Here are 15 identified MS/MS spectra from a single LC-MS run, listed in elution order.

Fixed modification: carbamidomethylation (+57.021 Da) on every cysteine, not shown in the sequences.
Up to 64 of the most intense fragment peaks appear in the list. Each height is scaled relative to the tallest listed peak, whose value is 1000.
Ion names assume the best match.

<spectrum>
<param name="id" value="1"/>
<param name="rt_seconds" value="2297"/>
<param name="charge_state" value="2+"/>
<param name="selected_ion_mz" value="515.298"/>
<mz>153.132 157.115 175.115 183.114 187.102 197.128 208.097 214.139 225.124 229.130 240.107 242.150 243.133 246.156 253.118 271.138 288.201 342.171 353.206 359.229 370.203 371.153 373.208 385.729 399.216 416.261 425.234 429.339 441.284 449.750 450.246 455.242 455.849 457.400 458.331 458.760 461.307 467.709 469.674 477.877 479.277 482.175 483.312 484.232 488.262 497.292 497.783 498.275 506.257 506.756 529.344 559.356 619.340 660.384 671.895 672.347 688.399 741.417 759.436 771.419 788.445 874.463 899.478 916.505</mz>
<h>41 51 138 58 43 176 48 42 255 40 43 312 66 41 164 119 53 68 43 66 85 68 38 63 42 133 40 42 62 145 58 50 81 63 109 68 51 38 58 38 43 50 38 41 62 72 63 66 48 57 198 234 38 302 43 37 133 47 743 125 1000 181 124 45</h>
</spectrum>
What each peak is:
175.115 y1
288.201 y2
416.261 y3
529.344 y4
660.384 y5
788.445 y6
916.505 y7
458.760 y7²⁺
242.150 b2
370.203 b3
771.419 y6-NH3
899.478 y7-NH3
450.246 y7-NH3²⁺
225.124 b2-NH3
Proposed peptide: LQQMLQLR
ID confidence: 99%
Mods: none
Calculated monoisotopic mass: 1028.5801 Da
Protein: Uncharacterized protein (TGME49_292950, A0A125YMU5)
Position in protein: 58-65
Measured neutral mass: 1028.581 Da

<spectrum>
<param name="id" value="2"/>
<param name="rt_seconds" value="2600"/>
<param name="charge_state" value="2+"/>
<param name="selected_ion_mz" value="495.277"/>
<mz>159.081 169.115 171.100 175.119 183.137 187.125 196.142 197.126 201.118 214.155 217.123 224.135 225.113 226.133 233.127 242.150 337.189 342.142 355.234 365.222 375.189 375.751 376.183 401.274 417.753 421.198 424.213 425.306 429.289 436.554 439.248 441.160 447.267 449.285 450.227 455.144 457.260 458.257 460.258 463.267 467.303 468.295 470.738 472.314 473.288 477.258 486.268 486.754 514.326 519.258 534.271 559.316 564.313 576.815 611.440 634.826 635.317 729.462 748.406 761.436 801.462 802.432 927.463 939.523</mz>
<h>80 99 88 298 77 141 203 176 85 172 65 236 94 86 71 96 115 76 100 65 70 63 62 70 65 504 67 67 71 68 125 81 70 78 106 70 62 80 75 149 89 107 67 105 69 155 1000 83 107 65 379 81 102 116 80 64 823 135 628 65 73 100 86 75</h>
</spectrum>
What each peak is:
175.119 y1
534.271 y4
635.317 y5
748.406 y6
242.150 b2
355.234 b3
214.155 a2
486.268 prec-H2O²⁺
Proposed peptide: QLITIMDR
ID confidence: 98%
Mods: none
Calculated monoisotopic mass: 988.5376 Da
Protein: RNA helicase (TGME49_312280, A0A125YKC6)
Position in protein: 1069-1076
Measured neutral mass: 988.539 Da

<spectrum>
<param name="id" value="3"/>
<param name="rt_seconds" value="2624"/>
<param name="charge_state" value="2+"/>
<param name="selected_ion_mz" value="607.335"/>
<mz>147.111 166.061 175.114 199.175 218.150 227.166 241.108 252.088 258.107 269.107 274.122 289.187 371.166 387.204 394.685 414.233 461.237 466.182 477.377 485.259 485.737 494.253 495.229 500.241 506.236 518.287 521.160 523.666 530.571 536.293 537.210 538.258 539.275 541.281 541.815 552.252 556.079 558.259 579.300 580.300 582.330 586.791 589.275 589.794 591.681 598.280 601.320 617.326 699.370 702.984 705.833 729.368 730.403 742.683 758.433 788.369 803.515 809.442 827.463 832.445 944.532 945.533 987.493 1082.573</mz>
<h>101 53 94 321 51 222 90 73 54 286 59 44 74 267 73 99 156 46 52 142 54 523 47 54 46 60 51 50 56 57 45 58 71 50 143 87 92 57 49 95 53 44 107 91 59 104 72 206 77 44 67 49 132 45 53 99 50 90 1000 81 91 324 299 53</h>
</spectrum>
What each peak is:
147.111 y1
218.150 y2
289.187 y3
461.237 y5
617.326 y7
730.403 y8
827.463 y9
414.233 y9²⁺
987.493 y10
494.253 y10²⁺
387.204 b3
809.442 y9-H2O
485.737 y10-NH3²⁺
1082.573 y11-H2O
258.107 internal-DAA
274.122 internal-LC
Proposed peptide: LLCPLGVGDAAK
ID confidence: 99%
Mods: only the fixed ones
Calculated monoisotopic mass: 1212.6536 Da
Protein: NADPH--hemoprotein reductase (TGME49_219630, S8G8K4)
Position in protein: 221-232
Measured neutral mass: 1212.655 Da

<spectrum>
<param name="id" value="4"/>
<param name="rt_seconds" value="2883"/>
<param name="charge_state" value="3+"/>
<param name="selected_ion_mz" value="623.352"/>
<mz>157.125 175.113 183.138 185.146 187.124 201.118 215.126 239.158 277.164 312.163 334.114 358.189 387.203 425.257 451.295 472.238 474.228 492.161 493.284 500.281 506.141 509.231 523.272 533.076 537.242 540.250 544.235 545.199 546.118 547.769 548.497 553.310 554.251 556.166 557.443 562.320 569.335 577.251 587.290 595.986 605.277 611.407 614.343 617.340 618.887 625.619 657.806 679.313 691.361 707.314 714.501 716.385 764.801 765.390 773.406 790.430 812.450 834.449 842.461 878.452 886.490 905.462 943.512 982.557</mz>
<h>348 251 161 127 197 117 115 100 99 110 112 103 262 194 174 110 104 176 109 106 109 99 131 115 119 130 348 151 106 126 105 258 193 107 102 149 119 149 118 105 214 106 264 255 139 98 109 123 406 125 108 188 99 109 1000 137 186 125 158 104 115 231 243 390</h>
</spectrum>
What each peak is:
425.257 y3
277.164 y4²⁺
716.385 y5
773.406 y6
387.203 y6²⁺
886.490 y7
943.512 y8
842.461 y14²⁺
812.450 b7
982.557 b9
Proposed peptide: ALQKLEELGIGYQLHR
ID confidence: 99%
Mods: none
Calculated monoisotopic mass: 1867.0316 Da
Protein: proline--tRNA ligase (TGME49_219850, S8G8I1)
Position in protein: 140-155
Measured neutral mass: 1867.034 Da

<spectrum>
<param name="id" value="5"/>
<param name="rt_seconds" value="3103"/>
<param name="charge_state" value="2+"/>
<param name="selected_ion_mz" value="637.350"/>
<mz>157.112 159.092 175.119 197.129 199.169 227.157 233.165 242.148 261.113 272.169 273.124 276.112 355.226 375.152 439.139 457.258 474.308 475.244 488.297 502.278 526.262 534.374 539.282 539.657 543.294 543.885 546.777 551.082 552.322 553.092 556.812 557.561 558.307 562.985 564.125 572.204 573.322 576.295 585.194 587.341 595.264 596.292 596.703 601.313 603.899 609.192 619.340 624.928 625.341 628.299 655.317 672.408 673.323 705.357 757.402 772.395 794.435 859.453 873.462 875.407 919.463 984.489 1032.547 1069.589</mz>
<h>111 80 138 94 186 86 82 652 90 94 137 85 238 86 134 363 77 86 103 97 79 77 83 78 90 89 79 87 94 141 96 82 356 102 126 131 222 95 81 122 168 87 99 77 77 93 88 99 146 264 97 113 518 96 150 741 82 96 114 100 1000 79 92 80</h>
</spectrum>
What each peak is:
175.119 y1
457.258 y4
558.307 y5
673.323 y6
772.395 y7
919.463 y8
1032.547 y9
573.322 y10²⁺
242.148 b3
655.317 y6-H2O
Proposed peptide: GALLFVDTPQGR
ID confidence: 99%
Mods: none
Calculated monoisotopic mass: 1272.6826 Da
Protein: WD domain, G-beta repeat-containing protein (TGME49_257560, S8F3Q5)
Position in protein: 805-816
Measured neutral mass: 1272.685 Da

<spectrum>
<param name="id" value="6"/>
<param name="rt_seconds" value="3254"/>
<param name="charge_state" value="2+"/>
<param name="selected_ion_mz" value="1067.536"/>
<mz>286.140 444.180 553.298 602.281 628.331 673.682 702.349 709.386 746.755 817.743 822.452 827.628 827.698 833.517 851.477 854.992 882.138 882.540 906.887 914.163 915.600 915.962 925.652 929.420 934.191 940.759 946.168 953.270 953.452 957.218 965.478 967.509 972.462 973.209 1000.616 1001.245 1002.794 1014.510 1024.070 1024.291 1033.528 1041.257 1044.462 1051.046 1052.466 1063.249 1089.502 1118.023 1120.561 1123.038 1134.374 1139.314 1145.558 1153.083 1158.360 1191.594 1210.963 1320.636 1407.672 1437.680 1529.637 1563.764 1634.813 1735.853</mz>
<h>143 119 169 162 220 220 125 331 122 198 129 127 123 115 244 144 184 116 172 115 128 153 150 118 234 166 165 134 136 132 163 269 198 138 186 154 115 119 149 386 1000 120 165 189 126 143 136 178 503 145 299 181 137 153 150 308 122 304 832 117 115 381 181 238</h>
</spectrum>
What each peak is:
1033.528 y11
1120.561 y12
1191.594 y13
1320.636 y14
1407.672 y15
1563.764 y17
1634.813 y18
1735.853 y19
286.140 b3
628.331 b7
1014.510 b11
915.962 y20-H2O²⁺
553.298 b6-H2O
709.386 b8-H2O
Proposed peptide: DLGLTAGVSEASPSAGSITSASR
ID confidence: 90%
Mods: none
Calculated monoisotopic mass: 2133.0550 Da
Protein: Uncharacterized protein (TGME49_235420, S8GE84)
Position in protein: 582-604
Measured neutral mass: 2133.057 Da

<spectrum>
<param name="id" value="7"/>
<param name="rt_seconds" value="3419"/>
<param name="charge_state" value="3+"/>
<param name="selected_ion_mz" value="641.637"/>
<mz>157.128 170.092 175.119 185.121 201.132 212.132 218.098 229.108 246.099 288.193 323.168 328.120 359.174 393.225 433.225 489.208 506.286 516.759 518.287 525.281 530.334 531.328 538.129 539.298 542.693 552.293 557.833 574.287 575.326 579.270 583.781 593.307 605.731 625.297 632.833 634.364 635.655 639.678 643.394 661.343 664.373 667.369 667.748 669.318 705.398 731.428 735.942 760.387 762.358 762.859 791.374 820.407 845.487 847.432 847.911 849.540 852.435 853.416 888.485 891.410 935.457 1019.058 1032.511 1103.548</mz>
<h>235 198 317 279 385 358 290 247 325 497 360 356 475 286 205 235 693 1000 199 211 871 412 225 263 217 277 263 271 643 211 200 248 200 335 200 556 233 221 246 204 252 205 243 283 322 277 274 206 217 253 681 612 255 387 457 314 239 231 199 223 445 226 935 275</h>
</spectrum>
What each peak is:
175.119 y1
393.225 y3
634.364 y5
705.398 y6
935.457 y8
1032.511 y9
516.759 y9²⁺
1103.548 y10
359.174 b3
218.098 a2
Proposed peptide: NMLTGSTDAPDDAQLAFR
ID confidence: 90%
Mods: none
Calculated monoisotopic mass: 1921.8840 Da
Protein: Zinc knuckle domain-containing protein (TGME49_244840, A0A125YMX5)
Position in protein: 92-109
Measured neutral mass: 1921.889 Da

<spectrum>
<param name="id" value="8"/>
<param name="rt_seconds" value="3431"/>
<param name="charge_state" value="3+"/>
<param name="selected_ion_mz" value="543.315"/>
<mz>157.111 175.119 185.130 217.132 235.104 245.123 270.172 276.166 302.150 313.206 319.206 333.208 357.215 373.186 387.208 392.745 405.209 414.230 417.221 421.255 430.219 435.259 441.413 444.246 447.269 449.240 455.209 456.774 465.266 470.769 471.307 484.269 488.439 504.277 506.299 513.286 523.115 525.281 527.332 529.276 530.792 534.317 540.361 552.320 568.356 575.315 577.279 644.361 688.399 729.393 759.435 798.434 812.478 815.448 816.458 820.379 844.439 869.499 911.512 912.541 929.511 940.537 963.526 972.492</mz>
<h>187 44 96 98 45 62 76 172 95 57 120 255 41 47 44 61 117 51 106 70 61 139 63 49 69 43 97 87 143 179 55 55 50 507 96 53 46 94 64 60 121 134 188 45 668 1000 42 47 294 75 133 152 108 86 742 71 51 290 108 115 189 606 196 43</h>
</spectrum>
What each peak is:
175.119 y1
276.166 y2
405.209 y3
504.277 y4
575.315 y5
688.399 y6
759.435 y7
816.458 y8
963.526 y9
530.792 y10²⁺
644.361 y13²⁺
568.356 b6
333.208 b7²⁺
812.478 b8
869.499 b9
940.537 b10
470.769 b10²⁺
540.361 a6
912.541 a10
185.130 internal-AI
302.150 internal-PFG
373.186 internal-PFGA
Proposed peptide: ARLGGIPFGAIAVETR
ID confidence: 99%
Mods: none
Calculated monoisotopic mass: 1626.9206 Da
Protein: Acetyl-CoA carboxylase ACC1 (ACC1, S8FE00)
Position in protein: 2270-2285
Measured neutral mass: 1626.923 Da

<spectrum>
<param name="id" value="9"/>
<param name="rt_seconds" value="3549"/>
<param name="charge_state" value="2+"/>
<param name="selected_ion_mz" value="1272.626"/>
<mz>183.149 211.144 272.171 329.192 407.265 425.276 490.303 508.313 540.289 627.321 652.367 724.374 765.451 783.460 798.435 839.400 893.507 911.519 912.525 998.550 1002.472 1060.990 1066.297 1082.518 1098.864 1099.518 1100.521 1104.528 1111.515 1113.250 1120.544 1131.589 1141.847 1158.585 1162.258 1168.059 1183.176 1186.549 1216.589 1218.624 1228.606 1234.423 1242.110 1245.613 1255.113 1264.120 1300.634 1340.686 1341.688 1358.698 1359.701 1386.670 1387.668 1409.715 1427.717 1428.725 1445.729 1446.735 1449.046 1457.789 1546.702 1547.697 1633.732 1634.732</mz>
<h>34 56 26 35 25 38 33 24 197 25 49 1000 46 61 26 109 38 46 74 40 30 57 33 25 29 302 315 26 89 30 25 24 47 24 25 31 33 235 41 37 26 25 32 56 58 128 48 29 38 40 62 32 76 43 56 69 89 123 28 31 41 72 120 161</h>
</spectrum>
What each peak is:
272.171 y2
329.192 y3
540.289 y6
627.321 y7
724.374 y8
839.400 y9
1002.472 y10
1099.518 y11
1186.549 y12
1386.670 y14
1546.702 y15
1633.732 y16
211.144 b2
425.276 b4
783.460 b8
911.519 b9
998.550 b10
1158.585 b11
1245.613 b12
1358.698 b13
1445.729 b14
407.265 b4-H2O
508.313 b5-H2O
652.367 b7-H2O
765.451 b8-H2O
893.507 b9-H2O
1340.686 b13-H2O
1427.717 b14-H2O
183.149 a2
1264.120 prec-NH3²⁺
1100.521 y11 M+1
1341.688 b13-H2O M+1
1359.701 b13 M+1
1428.725 b14-H2O M+1
1446.735 b14 M+1
1547.697 y15 M+1
1634.732 y16 M+1
Proposed peptide: LPITTGSLQSCSLSPYDPSPGGGPR
ID confidence: 98%
Mods: only the fixed ones
Calculated monoisotopic mass: 2543.2326 Da
Protein: AP2 domain transcription factor AP2XI-2 (AP2XI2, A0A125YJB8)
Position in protein: 1448-1472
Measured neutral mass: 2543.237 Da

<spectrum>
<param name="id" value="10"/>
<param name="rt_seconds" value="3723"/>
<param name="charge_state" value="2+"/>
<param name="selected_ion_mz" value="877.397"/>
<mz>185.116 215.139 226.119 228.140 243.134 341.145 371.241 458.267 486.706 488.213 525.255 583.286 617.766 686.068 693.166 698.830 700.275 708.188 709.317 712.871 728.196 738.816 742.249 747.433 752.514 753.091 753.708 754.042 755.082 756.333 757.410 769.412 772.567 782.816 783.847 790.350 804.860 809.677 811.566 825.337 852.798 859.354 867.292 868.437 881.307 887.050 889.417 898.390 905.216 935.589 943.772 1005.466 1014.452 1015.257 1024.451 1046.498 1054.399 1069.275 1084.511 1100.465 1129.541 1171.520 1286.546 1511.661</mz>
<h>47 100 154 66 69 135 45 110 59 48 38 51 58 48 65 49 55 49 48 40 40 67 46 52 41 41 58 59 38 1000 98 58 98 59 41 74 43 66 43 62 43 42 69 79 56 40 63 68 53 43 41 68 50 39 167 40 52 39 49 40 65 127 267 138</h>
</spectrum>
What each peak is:
371.241 y3
458.267 y4
790.350 y7
1024.451 y9
1171.520 y10
1286.546 y11
1511.661 y13
756.333 y13²⁺
243.134 b2
215.139 a2
226.119 internal-PQ
341.145 internal-PQD
488.213 internal-PQDF
Proposed peptide: IEPQDFFSGCDSPVR
ID confidence: 99%
Mods: only the fixed ones
Calculated monoisotopic mass: 1752.7777 Da
Protein: Uncharacterized protein (TGME49_214140, S8EW31)
Position in protein: 1177-1191
Measured neutral mass: 1752.779 Da

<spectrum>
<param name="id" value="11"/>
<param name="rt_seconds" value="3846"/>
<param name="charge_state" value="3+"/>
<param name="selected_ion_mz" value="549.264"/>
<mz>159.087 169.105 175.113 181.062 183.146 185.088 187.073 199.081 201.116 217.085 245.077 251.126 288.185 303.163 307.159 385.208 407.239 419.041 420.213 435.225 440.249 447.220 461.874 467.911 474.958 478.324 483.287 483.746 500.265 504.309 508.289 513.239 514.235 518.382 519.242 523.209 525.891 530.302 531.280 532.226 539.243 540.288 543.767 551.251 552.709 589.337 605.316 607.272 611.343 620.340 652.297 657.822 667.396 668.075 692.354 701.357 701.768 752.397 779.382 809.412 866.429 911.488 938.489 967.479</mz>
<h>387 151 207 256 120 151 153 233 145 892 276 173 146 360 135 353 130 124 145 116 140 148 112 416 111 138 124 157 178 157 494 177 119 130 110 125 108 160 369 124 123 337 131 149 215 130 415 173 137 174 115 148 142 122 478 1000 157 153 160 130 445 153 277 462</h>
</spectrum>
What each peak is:
605.316 y4
303.163 y4²⁺
752.397 y5
809.412 y6
866.429 y7
967.479 y8
701.357 y12²⁺
245.077 b2
543.767 y9-H2O²⁺
692.354 y12-H2O²⁺
217.085 a2
Proposed peptide: DEPSLHTGGFPFWR
ID confidence: 90%
Mods: none
Calculated monoisotopic mass: 1644.7685 Da
Protein: RNA recognition motif-containing protein (TGME49_304760, S8GDK9)
Position in protein: 585-598
Measured neutral mass: 1644.770 Da

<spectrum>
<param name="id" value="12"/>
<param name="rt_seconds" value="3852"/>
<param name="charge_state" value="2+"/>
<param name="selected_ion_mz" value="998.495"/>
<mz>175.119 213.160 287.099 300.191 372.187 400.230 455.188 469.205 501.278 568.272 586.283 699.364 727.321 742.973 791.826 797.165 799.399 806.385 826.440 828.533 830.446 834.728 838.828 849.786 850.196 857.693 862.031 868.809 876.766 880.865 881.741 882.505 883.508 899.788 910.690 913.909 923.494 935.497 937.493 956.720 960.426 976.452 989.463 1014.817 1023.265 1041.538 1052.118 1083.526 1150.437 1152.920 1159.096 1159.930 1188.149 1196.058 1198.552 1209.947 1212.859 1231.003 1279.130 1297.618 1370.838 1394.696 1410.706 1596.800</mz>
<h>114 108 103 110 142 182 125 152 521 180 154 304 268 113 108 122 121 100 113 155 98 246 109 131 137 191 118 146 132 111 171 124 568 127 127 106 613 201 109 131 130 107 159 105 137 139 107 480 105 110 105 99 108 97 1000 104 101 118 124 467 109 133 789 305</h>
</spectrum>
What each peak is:
175.119 y1
400.230 y3
501.278 y4
826.440 y7
923.494 y8
1083.526 y9
1198.552 y10
1297.618 y11
1410.706 y12
1596.800 y14
287.099 b4
586.283 b7
699.364 b8
469.205 b6-H2O
568.272 b7-H2O
213.160 internal-VL
300.191 internal-LSV
Proposed peptide: GGDGLSVLVDCPPLDTPQR
ID confidence: 99%
Mods: only the fixed ones
Calculated monoisotopic mass: 1994.9731 Da
Protein: 5'-nucleotidase, C-terminal domain-containing protein (TGME49_216810, A0A125YHM3)
Position in protein: 638-656
Measured neutral mass: 1994.975 Da

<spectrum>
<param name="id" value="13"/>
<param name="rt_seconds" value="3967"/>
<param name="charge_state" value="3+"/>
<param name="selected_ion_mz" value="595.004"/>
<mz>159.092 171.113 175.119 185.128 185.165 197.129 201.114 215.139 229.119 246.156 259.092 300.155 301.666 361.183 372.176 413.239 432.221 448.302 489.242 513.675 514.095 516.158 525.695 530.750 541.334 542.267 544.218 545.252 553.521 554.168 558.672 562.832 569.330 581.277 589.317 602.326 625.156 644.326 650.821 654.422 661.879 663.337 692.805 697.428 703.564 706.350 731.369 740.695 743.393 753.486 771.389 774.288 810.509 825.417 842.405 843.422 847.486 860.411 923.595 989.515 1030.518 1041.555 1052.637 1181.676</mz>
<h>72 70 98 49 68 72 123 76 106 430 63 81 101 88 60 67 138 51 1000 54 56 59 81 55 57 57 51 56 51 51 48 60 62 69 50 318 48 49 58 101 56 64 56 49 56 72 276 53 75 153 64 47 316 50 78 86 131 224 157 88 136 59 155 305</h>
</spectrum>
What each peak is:
175.119 y1
246.156 y2
361.183 y3
432.221 y4
489.242 y5
602.326 y6
301.666 y6²⁺
731.369 y7
860.411 y8
1030.518 y10
541.334 b5
654.422 b6
753.486 b7
810.509 b8
923.595 b9
1052.637 b10
1181.676 b11
842.405 y8-H2O
171.113 internal-GL
259.092 internal-EE
300.155 internal-GLE
372.176 internal-LEE
413.239 internal-GLEI
Proposed peptide: IKGLEIVGLEELGADAR
ID confidence: 99%
Mods: none
Calculated monoisotopic mass: 1781.9887 Da
Protein: WD domain, G-beta repeat-containing protein (TGME49_240850, A0A125YLA2)
Position in protein: 331-347
Measured neutral mass: 1781.990 Da

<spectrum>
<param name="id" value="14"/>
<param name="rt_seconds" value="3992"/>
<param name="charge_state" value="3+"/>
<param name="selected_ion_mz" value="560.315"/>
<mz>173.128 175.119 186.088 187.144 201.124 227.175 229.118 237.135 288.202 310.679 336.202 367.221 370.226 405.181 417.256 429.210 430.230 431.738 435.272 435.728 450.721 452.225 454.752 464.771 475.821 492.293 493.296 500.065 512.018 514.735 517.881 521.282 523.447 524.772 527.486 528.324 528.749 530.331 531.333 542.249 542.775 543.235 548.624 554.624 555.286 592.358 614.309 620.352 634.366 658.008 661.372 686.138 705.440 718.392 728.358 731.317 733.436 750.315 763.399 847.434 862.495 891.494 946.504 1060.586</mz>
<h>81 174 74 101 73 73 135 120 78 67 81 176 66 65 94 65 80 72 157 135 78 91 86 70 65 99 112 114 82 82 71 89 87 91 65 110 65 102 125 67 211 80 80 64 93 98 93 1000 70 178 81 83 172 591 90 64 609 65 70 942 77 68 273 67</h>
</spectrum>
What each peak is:
175.119 y1
288.202 y2
530.331 y4
661.372 y5
718.392 y6
847.434 y7
946.504 y8
237.135 b2
336.202 b3
435.272 b4
492.293 b5
620.352 b6
310.679 b6²⁺
733.436 b7
367.221 b7²⁺
592.358 a6
705.440 a7
186.088 internal-GQ
201.124 internal-VE-CO
227.175 internal-LL
229.118 internal-VE
Proposed peptide: HVVVGQLVEGMELLR
ID confidence: 99%
Mods: none
Calculated monoisotopic mass: 1677.9236 Da
Protein: peptidylprolyl isomerase (TGME49_229940, A0A125YII8)
Position in protein: 134-148
Measured neutral mass: 1677.923 Da

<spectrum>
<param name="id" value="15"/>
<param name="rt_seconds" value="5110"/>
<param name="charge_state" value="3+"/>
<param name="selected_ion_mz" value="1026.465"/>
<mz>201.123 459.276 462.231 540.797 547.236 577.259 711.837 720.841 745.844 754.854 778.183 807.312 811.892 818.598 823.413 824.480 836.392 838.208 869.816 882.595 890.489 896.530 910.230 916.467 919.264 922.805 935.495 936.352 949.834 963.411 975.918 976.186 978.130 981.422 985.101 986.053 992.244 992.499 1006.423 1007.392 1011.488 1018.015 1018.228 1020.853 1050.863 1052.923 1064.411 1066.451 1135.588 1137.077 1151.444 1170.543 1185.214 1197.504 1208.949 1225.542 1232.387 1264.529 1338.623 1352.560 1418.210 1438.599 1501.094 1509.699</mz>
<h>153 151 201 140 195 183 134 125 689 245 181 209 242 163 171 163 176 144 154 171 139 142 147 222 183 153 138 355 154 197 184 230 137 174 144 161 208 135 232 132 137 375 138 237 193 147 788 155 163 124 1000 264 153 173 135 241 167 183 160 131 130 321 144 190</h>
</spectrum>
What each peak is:
462.231 y4
577.259 y5
807.312 y7
936.352 y8
1007.392 y9
1064.411 y10
1151.444 y11
1264.529 y12
1438.599 y14
547.236 b6
981.422 b10
1225.542 b12
1338.623 b13
963.411 b10-H2O
Proposed peptide: TSGDSVSSM(+15.99)LPFLTSLSSISGAEDDDGTER
ID confidence: 90%
Mods: oxidation on M9
Calculated monoisotopic mass: 3076.3666 Da
Protein: AP2 domain transcription factor AP2XI-2 (AP2XI2, A0A125YJB8)
Position in protein: 135-164
Measured neutral mass: 3076.373 Da

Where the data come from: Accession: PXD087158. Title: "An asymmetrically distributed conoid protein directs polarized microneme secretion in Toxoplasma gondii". Source organism: Toxoplasma gondii ME49. Proximity-labelling proteomics in Toxoplasma gondii to map protein neighbourhoods of the inner conoid. CF5-TurboID samples were compared with cytosolic TurboID controls, and N- and C-terminal ICAT TurboID fusions were compared with matching controls, with two to three biological replicates each. Sample details: extract: streptavidin enrichment of biotinylated proteins, in-gel tryptic digest. Digest: trypsin.